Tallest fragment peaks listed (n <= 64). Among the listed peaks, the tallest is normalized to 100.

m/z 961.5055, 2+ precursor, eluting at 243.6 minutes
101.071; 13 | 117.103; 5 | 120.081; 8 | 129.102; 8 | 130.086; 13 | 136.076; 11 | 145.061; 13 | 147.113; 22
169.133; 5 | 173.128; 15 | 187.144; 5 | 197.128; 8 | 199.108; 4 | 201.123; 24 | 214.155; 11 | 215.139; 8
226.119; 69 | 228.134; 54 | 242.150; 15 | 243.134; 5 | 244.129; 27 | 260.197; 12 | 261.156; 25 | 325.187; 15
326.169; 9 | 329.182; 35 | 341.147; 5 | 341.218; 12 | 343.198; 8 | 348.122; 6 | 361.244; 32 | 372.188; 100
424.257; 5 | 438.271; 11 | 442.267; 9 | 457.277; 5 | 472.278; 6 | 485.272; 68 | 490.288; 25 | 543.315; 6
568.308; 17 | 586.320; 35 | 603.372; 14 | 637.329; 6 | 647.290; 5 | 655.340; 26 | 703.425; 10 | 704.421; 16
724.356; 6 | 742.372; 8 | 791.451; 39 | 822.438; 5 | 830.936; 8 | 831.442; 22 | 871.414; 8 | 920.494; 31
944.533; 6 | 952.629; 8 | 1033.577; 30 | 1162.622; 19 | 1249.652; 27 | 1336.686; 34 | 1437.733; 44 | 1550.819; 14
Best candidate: (carb)-TVQLTSSELESTLETLK
Confidence: very high
Molecular formula: C81H140N20O33
Precursor mass error: +3.8 ppm
Share of listed intensity explained: 79%
Backbone bonds with an ion: 16 of 16
Protein: Leucine-rich PPR motif-containing protein, mitochondrial (LRPPRC, P42704)
Precursor neutral mass: 1920.996 Da
Order not fixed by the main ion series: none
Labelled peaks:
| m/z | ion |
|---|---|
| 101.07 | imm. Q |
| 129.10 | y1-18 |
| 130.09 | y1-17 |
| 145.06 | b1 |
| 147.11 | y1 |
| 187.14 | internal LT-28 |
| 197.13 | internal LT-18 |
| 214.16 | internal QL-28 |
| 215.14 | internal LT |
| 226.12 | b2-18 |
| 228.13 | internal VQ |
| 242.15 | internal QL |
| 243.13 | internal EL |
| 244.13 | b2 |
| 260.20 | y2 |
| 325.19 | internal QLT-18 |
| 341.22 | internal VQL |
| 343.20 | internal QLT |
| 361.24 | y3 |
| 372.19 | b3 |
| 442.27 | internal VQLT |
| 457.28 | a4 |
| 472.28 | y4-18 |
| 485.27 | b4 |
| 490.29 | y4 |
| 568.31 | b5-18 |
| 586.32 | b5 |
| 603.37 | y5 |
| 655.34 | b6-18 |
| 704.42 | y6 |
| 742.37 | b7-18 |
| 791.45 | y7 |
| 830.94 | y15-18^2+ |
| 871.41 | b8-18 |
| 920.49 | y8 |
| 1033.58 | y9 |
| 1162.62 | y10 |
| 1249.65 | y11 |
| 1336.69 | y12 |
| 1437.73 | y13 |
| 1550.82 | y14 |

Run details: The biological material was derived from Homo sapiens. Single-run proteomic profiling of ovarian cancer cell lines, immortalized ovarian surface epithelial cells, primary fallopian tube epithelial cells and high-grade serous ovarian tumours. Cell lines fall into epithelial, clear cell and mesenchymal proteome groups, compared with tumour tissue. Experimental condition: material: cell line; strain: KURAMOCHI. Proteins were subjected to digestion with trypsin. Precursor fragmentation: HCD.